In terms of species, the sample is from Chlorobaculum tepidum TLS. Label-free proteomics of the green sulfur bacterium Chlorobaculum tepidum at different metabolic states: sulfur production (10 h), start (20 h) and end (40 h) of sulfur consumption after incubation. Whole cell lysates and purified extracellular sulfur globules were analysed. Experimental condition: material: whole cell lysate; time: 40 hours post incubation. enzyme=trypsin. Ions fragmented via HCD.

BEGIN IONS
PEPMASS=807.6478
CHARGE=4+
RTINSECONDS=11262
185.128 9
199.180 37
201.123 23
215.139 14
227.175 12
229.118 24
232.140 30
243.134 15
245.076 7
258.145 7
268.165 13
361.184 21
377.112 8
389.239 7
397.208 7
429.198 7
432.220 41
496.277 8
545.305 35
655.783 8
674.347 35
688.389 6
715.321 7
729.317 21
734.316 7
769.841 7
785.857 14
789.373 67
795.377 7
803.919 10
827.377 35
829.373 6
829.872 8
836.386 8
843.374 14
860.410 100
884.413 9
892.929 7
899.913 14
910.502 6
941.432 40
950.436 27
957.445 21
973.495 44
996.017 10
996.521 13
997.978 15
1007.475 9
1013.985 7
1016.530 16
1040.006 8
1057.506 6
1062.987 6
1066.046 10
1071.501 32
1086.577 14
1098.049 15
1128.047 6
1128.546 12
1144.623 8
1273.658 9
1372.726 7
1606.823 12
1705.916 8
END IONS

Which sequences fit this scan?
#1 VEPAVYHM[+15.9949]NEGHSAFLTLELLADELAEGR	0.99

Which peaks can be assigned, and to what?
LA internal (185.128); LL-28 internal (199.180); a2 (201.123); LT internal (215.139); LL internal (227.175); b2 (229.118); y2 (232.140); LE internal (243.134); DE internal (245.076); PAV internal (268.165); y3 (361.184); b4 (397.208); LADE internal (429.198); y4 (432.220); b5 (496.277); y5 (545.305); y6 (674.347); PAVYHM[+15.9949] internal (715.321); b13^2 (734.316); b14^2 (769.841); y7 (789.373); b15^2 (843.374); y8 (860.410); b16^2 (899.913); b17-18^2 (941.432); b17^2 (950.436); y9 (973.495); b18-18^2 (997.978); b19-17^2 (1062.987); b19^2 (1071.501); y10 (1086.577); b20^2 (1128.047); b20^2 13C (1128.546)

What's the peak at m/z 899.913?
At m/z 899.913: b16^2, corresponding to the first 16 residues (VEPAVYHMNEGHSAFL), charge 2+.

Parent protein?
Glycogen phosphorylase family protein (CT1596, Q8KC30), residues 255 to 283.

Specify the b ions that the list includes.
b2, b4, b5, b13, b14, b15, b16, b17, b19 and b20.

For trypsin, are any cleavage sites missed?
No, none.